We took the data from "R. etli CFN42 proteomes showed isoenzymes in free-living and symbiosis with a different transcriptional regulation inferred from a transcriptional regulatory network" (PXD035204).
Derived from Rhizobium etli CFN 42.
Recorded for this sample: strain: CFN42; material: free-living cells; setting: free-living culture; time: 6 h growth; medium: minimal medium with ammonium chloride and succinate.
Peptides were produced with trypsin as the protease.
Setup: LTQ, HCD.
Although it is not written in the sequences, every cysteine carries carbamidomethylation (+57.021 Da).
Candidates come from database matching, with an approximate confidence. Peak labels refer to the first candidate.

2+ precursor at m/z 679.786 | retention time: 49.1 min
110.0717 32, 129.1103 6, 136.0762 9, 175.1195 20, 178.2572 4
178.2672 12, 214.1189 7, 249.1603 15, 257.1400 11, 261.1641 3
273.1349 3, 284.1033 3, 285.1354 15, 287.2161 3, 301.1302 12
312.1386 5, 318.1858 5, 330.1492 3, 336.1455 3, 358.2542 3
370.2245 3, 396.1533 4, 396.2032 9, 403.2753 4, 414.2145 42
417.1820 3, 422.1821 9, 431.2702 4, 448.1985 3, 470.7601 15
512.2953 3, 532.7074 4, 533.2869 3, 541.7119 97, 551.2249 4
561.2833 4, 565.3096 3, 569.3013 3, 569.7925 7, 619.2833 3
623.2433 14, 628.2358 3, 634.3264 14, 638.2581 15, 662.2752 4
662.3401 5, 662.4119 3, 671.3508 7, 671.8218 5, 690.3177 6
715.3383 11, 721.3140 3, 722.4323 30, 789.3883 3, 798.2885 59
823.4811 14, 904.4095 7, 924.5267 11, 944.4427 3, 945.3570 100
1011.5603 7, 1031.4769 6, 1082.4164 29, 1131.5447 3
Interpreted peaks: 175.1195 = y1 | 422.1821 = y3 | 551.2249 = y4 | 638.2581 = y5 | 798.2885 = y6 | 945.3570 = y7 | 1082.4164 = y8 | 541.7119 = y8^2 | 623.2433 = y9^2 | 414.2145 = b3 | 561.2833 = b4 | 721.3140 = b5 | 532.7074 = y8-H2O^2 | 396.2032 = b3-H2O | 249.1603 = a2 | 533.2869 = a4 | 257.1400 = int(HF-CO) | 273.1349 = int(YH-CO) | 285.1354 = int(HF) | 301.1302 = int(YH) | 448.1985 = int(YHF) | 110.0717 = imm H | 136.0762 = imm Y
Best hit: LYHFCSESCR
Probability: 60%
Competing matches: IYHFCSESCR (35%)
I/L variants: identical fragment masses.
Observed mass: 1357.557 Da